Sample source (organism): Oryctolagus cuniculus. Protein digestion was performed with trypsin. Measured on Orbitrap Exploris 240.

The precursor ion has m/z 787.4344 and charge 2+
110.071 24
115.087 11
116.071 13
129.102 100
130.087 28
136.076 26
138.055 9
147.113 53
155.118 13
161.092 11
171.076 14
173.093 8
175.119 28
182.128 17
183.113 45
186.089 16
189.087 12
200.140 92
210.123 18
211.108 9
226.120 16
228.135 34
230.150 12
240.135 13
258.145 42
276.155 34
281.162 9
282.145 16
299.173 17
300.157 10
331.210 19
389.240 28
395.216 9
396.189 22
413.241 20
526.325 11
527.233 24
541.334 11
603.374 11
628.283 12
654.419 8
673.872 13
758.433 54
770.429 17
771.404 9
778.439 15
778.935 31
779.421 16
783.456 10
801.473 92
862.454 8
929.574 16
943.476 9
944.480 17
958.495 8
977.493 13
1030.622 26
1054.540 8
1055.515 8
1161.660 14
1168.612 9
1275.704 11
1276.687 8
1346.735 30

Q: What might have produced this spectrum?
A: QVANMTKPTTIIEK (prob. 99%)

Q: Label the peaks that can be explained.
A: y1-18 = 129.102 | y1-17 = 130.087 | y1 = 147.113 | AN internal = 186.089 | a2 = 200.140 | b2-18 = 210.123 | b2-17 = 211.108 | b2 = 228.135 | TK internal = 230.150 | y2-18 = 258.145 | y2 = 276.155 | b3-18 = 281.162 | b3-17 = 282.145 | b3 = 299.173 | PTT internal = 300.157 | y3 = 389.240 | b4-17 = 396.189 | PTTI internal = 413.241 | PTTII internal = 526.325 | b5-17 = 527.233 | y5 = 603.374 | b6-17 = 628.283 | y12(2+) = 673.872 | precursor-18(2+) = 778.439 | precursor-17(2+) = 778.935 | y7-18 = 783.456 | y7 = 801.473 | y8 = 929.574 | y9 = 1030.622 | b10-18 = 1054.540 | b10-17 = 1055.515 | y10 = 1161.660 | b11-17 = 1168.612 | y11 = 1275.704 | y12 = 1346.735

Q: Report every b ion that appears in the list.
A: b2 and b3.

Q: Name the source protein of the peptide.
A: Fatty acid binding protein 3 (FABP3, G1T7R1), residues 32 to 45.

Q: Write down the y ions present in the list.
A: y1, y2, y3, y5, y7, y8, y9, y10, y11 and y12.

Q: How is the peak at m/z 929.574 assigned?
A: The ion y8 accounts for m/z 929.574: the last 8 residues (KPTTIIEK), charge 1+.